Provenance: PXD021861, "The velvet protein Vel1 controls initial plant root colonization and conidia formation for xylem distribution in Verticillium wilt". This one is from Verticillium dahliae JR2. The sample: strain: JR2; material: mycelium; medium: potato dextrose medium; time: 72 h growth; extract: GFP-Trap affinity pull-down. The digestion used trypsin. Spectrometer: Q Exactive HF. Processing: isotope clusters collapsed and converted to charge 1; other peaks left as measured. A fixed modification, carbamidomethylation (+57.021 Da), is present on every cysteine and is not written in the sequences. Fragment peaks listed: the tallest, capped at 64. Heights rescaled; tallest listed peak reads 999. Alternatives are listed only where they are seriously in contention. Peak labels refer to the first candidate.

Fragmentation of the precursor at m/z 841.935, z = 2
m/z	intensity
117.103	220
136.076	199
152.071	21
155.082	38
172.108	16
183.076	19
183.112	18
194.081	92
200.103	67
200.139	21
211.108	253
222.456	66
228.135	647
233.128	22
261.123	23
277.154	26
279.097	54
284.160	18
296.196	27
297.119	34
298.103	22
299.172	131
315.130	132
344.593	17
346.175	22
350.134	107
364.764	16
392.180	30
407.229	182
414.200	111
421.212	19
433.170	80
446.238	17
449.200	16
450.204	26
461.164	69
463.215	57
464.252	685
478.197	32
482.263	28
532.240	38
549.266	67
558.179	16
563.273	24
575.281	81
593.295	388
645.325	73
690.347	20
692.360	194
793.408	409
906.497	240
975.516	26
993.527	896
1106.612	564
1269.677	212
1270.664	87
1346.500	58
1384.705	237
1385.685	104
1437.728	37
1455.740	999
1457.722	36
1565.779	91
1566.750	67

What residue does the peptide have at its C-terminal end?
Lysine (K)

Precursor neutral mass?
Applying (m/z − 1.00728) × 2 yields 1681.855 Da.

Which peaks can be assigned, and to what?
407.23 y3 | 464.25 y4 | 593.30 y5 | 692.36 y6 | 793.41 y7 | 906.50 y8 | 993.53 y9 | 1106.61 y10 | 1269.68 y11 | 1384.71 y12 | 1455.74 y13 | 228.14 b2 | 299.17 b3 | 414.20 b4 | 690.35 b6 | 446.24 y4-H2O | 575.28 y5-H2O | 975.52 y9-H2O | 1437.73 y13-H2O | 1565.78 y14-H2O | 211.11 b2-NH3 | 200.14 a2 | 155.08 internal GP | 172.11 internal QA-CO | 200.10 internal QA | 233.13 internal PY-CO | 261.12 internal PY | 277.15 internal YL | 279.10 internal DY | 315.13 internal QAD | 350.13 internal ADY | 392.18 internal DYL | 478.20 internal QADY | 136.08 immonium Y

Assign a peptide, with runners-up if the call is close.
VQADYLSLTVEGPYK (secure, 99%)